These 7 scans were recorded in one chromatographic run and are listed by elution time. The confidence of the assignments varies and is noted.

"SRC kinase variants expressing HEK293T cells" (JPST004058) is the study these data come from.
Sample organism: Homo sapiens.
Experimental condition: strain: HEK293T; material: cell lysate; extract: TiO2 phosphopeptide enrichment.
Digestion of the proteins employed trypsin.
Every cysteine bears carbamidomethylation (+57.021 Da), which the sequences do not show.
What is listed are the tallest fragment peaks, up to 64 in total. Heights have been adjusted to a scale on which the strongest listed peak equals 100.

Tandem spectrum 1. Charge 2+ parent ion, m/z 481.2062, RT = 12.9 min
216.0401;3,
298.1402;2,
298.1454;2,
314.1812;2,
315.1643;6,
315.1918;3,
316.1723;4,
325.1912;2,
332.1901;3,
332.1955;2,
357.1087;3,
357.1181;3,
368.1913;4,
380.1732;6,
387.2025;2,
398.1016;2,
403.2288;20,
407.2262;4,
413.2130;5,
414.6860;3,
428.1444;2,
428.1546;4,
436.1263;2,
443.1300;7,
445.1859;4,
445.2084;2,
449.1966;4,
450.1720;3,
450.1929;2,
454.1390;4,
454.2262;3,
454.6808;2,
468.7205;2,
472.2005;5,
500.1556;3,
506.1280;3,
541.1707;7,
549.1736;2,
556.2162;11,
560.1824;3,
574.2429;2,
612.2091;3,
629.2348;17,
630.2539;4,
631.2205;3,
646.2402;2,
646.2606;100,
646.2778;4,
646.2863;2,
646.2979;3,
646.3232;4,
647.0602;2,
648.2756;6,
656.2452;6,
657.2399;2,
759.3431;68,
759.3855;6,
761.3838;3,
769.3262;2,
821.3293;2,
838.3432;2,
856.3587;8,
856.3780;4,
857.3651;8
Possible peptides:
  DSLY(ph)AQGK (confidence 99%)
Source protein: Large ribosomal subunit protein eL42 (RPL36A, P83881); Protein positions: 31-38; Precursor neutral mass: 960.398 Da; Residues whose order the peaks leave open: D1-S2, Q6-K8
Peaks accounted for:
216.04 immonium Y(ph)
298.14 b3-H2O
314.18 y3-H2O
315.16 y3-NH3
332.20 y3
357.12 int. LY(ph)
380.17 y6++
403.23 y4
414.69 y7-H2O++
428.15 int. LY(ph)A
443.13 int. Y(ph)AQ
472.20 precursor-H2O++
500.16 int. Y(ph)AQG
541.17 b4-H2O
556.22 int. LY(ph)AQ
612.21 b5-H2O
629.23 y5-NH3
646.26 y5
759.34 y6

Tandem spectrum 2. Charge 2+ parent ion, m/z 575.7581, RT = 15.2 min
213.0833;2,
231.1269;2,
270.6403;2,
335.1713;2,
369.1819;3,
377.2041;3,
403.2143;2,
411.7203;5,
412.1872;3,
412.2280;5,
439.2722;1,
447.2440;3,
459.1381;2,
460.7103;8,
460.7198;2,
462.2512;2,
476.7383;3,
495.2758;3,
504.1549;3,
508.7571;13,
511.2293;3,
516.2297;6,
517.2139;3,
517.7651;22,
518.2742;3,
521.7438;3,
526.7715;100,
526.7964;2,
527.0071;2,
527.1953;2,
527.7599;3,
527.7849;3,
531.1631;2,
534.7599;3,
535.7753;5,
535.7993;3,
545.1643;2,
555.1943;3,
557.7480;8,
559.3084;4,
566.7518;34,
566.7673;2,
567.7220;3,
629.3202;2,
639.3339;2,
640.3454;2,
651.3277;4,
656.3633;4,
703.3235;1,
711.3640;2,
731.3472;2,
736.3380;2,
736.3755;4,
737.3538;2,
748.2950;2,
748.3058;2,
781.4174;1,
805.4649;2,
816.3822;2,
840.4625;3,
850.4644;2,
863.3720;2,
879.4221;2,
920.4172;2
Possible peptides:
  ETPS(ph)PRPMR (confidence 99%)
Source protein: Serine/arginine repetitive matrix protein 2 (SRRM2, Q9UQ35); Protein positions: 2737-2745; Precursor neutral mass: 1149.502 Da; Residues whose order the peaks leave open: P7-R9
Peaks accounted for:
213.08 b2-H2O
403.21 y3
411.72 y7-H3PO4++
412.19 y6++
460.71 y7++
462.25 y8-H3PO4++
511.23 y8++
526.77 precursor-H3PO4++
559.31 y4
566.75 precursor-H2O++
639.33 y5-NH3
656.36 y5
748.31 b6
920.42 y7

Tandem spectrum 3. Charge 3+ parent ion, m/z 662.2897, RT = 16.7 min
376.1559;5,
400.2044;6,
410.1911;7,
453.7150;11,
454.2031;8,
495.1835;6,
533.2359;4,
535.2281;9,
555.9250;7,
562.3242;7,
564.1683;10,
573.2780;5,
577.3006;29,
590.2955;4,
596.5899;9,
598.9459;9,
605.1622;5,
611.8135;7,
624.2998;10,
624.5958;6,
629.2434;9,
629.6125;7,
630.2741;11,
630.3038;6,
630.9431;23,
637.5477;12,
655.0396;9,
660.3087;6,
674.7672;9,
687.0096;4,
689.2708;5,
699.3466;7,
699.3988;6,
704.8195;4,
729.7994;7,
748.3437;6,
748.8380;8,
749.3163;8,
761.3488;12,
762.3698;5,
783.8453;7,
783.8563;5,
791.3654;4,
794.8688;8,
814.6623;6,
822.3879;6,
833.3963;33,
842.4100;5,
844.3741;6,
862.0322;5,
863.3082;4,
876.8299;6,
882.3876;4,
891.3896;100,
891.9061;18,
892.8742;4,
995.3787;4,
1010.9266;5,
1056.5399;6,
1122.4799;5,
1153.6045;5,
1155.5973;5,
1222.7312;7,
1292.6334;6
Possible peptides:
  TVNSGGSSEPS(ph)PTEVDVSR (confidence 35%)
  TVNSGGSSEPSPTEVDVS(ph)R (confidence 10%)
These differ only in where the modification sits.
Precursor neutral mass: 1983.847 Da
Peaks accounted for, assuming the first:
535.23 y9++
892.87 y17++

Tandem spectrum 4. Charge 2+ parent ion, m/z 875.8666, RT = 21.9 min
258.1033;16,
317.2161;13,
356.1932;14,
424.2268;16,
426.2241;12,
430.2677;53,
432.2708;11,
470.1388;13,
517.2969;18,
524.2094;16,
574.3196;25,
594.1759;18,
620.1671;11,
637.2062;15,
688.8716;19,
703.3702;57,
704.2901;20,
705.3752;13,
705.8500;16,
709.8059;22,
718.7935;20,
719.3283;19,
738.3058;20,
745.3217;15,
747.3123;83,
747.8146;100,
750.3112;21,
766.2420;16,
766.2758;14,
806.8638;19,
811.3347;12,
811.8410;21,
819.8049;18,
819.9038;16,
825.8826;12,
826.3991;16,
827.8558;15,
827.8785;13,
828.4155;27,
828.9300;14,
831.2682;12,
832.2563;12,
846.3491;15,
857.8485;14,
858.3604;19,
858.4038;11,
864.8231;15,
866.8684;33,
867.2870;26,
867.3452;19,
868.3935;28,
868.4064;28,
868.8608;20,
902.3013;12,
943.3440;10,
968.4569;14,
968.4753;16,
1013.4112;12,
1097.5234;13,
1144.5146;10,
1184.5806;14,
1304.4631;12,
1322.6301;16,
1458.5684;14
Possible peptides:
  EQGPY(ph)ETYEGSPVSK (confidence 98%)
Source protein: Ribonucleoside-diphosphate reductase large subunit (RRM1, P23921); Protein positions: 549-563; Precursor neutral mass: 1749.719 Da; Residues whose order the peaks leave open: P4-Y8, P12-K15
Peaks accounted for:
258.10 b2
430.27 y4
517.30 y5
574.32 y6
637.21 b5-H2O
703.37 y7
709.81 y12-H2O++
718.79 y12++
738.31 y13-H2O++
747.31 y13++
747.81 y13++ isotope
766.24 b6-H2O
811.33 y14++
811.84 y14++ isotope
866.87 precursor-H2O++
867.29 b7-H2O
867.35 precursor-NH3++

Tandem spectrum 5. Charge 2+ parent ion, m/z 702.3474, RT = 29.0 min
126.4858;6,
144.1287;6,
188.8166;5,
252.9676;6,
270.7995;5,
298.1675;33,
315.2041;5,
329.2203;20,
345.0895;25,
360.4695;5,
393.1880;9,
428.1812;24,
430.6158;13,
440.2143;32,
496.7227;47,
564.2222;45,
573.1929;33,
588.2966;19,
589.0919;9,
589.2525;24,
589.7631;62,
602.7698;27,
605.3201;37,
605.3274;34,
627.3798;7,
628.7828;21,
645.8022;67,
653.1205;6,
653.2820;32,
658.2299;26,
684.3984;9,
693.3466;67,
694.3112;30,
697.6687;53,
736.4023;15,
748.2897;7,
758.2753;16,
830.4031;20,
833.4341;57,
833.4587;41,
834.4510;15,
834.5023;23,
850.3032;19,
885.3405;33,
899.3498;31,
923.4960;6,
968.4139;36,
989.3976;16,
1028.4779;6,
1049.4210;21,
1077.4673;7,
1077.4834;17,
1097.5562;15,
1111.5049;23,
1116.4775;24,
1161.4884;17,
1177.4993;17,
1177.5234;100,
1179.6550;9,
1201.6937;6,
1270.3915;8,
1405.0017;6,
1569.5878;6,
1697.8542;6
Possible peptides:
  LITY(ph)LDQTTQK (confidence 90%)
Source protein: Cullin-4B (CUL4B, Q13620); Protein positions: 428-438; Precursor neutral mass: 1402.680 Da; Residues whose order the peaks leave open: T3-Y4, L5-D6, Q7-T8, T9-K11
Peaks accounted for:
573.19 int. TY(ph)LD
588.30 y5-NH3
589.25 y9++
605.33 y5
645.80 y10++
693.35 precursor-H2O++
833.43 y7
1028.48 b8
1111.50 b9-H2O
1177.52 y9

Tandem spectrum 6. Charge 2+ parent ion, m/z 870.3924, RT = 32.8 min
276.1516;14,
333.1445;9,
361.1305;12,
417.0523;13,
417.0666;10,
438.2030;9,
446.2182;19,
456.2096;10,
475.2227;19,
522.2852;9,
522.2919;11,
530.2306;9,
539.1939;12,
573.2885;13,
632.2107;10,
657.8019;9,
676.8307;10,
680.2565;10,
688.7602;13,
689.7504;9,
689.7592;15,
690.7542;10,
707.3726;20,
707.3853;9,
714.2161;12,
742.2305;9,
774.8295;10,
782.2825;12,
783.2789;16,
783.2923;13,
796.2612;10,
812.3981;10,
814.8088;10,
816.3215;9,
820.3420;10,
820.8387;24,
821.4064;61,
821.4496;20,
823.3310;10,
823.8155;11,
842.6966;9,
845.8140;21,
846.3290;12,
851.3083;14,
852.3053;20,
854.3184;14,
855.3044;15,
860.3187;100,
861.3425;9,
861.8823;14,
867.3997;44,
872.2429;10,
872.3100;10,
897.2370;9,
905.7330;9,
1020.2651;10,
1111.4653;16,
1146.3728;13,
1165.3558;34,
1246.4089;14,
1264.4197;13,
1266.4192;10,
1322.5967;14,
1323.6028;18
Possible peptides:
  TRNS(ph)GIWESPELDR (confidence 35%)
  TRNSGIWES(ph)PELDR (confidence 15%)
  T(ph)RNSGIWESPELDR (confidence 10%)
These differ only in where the modification sits.
Precursor neutral mass: 1738.770 Da
Peaks accounted for, assuming the first:
539.19 b4
676.83 b12-H3PO4++
774.83 b13-NH3++
821.41 precursor-H3PO4++
861.88 precursor-NH3++
1111.47 b9

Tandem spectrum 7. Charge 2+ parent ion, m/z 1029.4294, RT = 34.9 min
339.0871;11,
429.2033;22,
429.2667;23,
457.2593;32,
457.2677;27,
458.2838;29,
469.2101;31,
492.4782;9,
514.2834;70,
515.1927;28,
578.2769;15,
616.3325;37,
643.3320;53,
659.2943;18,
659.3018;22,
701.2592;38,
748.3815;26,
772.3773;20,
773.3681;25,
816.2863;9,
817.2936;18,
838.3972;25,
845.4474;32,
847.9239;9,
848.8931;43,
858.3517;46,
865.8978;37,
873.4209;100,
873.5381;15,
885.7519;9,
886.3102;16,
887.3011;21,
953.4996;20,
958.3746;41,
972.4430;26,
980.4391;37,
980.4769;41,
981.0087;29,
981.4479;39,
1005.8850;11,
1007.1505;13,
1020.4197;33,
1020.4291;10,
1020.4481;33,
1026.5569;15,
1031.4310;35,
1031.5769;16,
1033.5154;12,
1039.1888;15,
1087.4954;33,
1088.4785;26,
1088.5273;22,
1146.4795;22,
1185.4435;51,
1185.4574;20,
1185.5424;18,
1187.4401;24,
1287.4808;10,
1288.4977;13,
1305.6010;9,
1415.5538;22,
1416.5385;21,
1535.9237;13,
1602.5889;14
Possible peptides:
  TELLGEETPMAADEGS(ph)AEK (confidence 90%)
Source protein: Histone-lysine N-methyltransferase EHMT1 (EHMT1, Q9H9B1); Protein positions: 23-41; Precursor neutral mass: 2056.844 Da; Residues whose order the peaks leave open: T1-L4, P9-A11, A12-K19
Peaks accounted for:
457.27 b4
514.28 b5
643.33 b6
659.29 y13-H3PO4++
772.38 b7
873.42 b8
886.31 y8
980.44 precursor-H3PO4++
1020.43 precursor-H2O++
1185.44 y11
1415.55 y13